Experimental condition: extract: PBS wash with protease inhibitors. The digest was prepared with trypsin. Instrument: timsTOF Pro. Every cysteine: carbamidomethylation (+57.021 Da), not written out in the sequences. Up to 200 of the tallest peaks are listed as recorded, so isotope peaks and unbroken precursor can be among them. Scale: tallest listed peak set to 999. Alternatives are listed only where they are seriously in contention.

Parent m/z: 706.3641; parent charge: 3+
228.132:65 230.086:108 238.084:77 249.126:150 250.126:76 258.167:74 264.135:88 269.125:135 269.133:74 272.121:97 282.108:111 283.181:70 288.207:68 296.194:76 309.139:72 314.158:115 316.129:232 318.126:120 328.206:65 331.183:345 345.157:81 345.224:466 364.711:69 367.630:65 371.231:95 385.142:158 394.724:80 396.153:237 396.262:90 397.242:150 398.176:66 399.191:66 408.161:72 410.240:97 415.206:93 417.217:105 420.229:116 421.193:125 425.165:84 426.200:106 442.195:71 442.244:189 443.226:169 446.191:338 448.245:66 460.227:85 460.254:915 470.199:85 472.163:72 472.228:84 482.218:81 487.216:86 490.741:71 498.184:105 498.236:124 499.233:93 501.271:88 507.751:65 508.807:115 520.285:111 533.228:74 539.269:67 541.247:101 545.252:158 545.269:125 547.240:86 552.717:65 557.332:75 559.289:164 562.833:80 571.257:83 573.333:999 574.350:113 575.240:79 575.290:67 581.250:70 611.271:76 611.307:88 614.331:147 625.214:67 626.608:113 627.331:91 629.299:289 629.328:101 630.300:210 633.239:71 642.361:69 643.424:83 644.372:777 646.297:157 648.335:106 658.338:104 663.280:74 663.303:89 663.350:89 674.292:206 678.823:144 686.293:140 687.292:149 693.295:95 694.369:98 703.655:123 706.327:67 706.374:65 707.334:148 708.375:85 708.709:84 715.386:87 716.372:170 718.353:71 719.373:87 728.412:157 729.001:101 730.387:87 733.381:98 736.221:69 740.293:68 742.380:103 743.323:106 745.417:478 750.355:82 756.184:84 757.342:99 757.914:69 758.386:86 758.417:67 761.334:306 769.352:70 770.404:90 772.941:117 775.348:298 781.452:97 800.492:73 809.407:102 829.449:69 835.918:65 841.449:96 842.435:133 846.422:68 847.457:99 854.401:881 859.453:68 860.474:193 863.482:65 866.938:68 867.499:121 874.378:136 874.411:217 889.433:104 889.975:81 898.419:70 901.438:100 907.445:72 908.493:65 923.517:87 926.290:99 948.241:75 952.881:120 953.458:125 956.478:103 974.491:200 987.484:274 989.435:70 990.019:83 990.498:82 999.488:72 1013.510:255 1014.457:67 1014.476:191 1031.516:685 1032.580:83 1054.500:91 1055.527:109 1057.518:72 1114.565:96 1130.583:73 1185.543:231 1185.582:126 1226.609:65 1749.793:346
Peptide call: VAGMWESLLVGDNTALN[Deamidated]GIR
Probability correct: 99%
Other candidates: nothing close
Mods: deamidation on N17
Monoisotopic mass: 2116.0623 Da
Matched intensity: 30%
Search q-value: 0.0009
Measured neutral mass: 2116.070 Da
Fragment annotation: 573.333 = y5, 460.254 = y4, 644.372 = y6, 1031.516 = y10, 745.417 = y7, 345.224 = y3, 761.334 = b7, 987.484 = b9, 1013.510 = y10-H2O, 874.411 = b8, 674.292 = b6, 974.491 = y9, 1014.476 = y10-NH3, 443.226 = y4-NH3, 545.252 = b5, 646.297 = a6, 842.435 = y8-NH3, 743.323 = b7-H2O, 956.478 = y9-H2O, 841.449 = y8-H2O, 1130.583 = y11, 846.422 = a8, 288.207 = y2, 859.453 = y8, 507.751 = y10-NH3++, 228.132 = b3